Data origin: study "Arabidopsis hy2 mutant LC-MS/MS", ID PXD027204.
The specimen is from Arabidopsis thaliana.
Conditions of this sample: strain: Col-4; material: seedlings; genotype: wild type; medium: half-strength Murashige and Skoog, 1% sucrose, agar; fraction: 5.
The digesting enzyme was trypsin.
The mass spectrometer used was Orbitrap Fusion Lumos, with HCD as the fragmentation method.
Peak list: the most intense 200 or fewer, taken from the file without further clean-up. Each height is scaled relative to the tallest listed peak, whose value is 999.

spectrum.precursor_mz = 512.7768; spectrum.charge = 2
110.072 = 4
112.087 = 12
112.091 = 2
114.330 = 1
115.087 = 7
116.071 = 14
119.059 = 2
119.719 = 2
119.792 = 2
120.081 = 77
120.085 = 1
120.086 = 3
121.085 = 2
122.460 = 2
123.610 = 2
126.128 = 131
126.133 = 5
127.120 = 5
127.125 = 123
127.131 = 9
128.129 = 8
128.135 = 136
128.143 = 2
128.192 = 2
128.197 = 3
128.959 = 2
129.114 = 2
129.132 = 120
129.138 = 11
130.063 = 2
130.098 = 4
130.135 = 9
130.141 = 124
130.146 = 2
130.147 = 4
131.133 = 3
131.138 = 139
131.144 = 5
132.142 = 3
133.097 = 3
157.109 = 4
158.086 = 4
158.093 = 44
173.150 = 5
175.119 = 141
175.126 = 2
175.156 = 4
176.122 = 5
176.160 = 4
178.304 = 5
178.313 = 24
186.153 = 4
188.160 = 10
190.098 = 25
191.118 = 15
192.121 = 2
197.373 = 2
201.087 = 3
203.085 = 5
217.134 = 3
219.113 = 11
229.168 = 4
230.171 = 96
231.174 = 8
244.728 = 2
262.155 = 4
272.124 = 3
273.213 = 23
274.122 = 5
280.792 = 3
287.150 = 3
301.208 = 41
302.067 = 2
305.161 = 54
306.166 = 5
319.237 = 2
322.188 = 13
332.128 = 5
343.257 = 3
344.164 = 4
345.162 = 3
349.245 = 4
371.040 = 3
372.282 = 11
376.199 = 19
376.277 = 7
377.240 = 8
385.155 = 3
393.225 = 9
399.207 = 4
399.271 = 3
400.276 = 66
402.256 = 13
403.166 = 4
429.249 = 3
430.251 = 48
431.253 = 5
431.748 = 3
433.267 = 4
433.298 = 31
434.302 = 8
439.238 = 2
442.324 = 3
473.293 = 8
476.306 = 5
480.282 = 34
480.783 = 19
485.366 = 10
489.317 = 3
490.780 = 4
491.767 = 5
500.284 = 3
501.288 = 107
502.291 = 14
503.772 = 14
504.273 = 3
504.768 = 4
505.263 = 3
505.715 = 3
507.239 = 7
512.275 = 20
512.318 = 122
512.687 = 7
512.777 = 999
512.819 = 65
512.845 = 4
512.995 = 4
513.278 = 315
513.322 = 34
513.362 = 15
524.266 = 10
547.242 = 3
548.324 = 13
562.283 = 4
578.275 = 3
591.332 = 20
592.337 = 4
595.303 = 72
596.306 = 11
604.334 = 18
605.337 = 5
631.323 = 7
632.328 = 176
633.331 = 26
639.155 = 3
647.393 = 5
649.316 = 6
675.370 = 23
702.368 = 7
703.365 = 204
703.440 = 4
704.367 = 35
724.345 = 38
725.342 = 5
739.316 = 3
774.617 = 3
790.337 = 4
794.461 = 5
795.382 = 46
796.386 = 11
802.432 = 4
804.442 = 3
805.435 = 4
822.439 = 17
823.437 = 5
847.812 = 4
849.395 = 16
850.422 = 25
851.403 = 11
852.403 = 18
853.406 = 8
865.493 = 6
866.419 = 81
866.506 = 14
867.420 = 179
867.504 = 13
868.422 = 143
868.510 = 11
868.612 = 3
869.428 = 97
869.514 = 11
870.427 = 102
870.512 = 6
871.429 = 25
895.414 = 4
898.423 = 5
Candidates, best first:
- [TMT6plex]-AEAMAFR, 99%
Modified residues: a TMT 6/10/11-plex tag on the N-terminus; Molecular formula: C42[13C]4H74N11[15N]O12S; Theoretical neutral mass: 1023.5374 Da; Share of listed intensity explained: 62%; Bonds covered: 6 of 6; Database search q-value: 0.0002; Protein: DNA repair RAD52-like protein 1, mitochondrial (RAD52-1, Q9FVV7); Residues: 152-158; Neutral mass: 1023.539 Da; Order not fixed by the main ion series: none
Peak annotations: 175.119 y1 | 322.188 y2 | 393.225 y3 | 524.266 y4 | 595.303 y5 | 724.345 y6 | 301.208 b1 | 430.251 b2 | 501.288 b3 | 632.328 b4 | 703.365 b5 | 157.109 y1-H2O | 158.093 y1-NH3 | 305.161 y2-NH3 | 376.199 y3-NH3 | 507.239 y4-NH3 | 578.275 y5-NH3 | 273.213 a1 | 402.256 a2 | 473.293 a3 | 604.334 a4 | 675.370 a5 | 503.772 p-H2O(2+) | 512.777 p(2+) | 191.118 AF-CO internal | 201.087 EA internal | 203.085 AM internal | 219.113 AF internal | 274.122 AMA internal | 332.128 EAM internal | 403.166 EAMA internal | 112.087 Imm-R-NH3 | 120.081 Imm-F | 129.114 Imm-R | 230.171 cleaved tag | 126.128 reporter | 126.133 reporter | 127.120 reporter | 127.125 reporter | 127.131 reporter | 128.129 reporter | 128.135 reporter | 128.143 reporter | 129.132 reporter | 129.138 reporter | 130.135 reporter | 130.141 reporter | 130.146 reporter | 130.147 reporter | 131.133 reporter | 131.138 reporter | 131.144 reporter | 121.085 Imm-F iso1 | 132.142 reporter iso1 | 176.122 y1 iso1 | 192.121 AF-CO internal iso1 | 231.174 cleaved tag iso1 | 306.166 y2-NH3 iso1 | 431.253 b2 iso1 | 502.291 b3 iso1 | 504.273 p-H2O(2+) iso1 | 596.306 y5 iso1 | 605.337 a4 iso1 | 633.331 b4 iso1 | 704.367 b5 iso1 | 725.342 y6 iso1
Probably co-isolated: [TMT6plex]-GSGMSVMEMSHR [z=3] - 399.207 y3 | 562.283 b4 | 649.316 b5 | 790.337 y6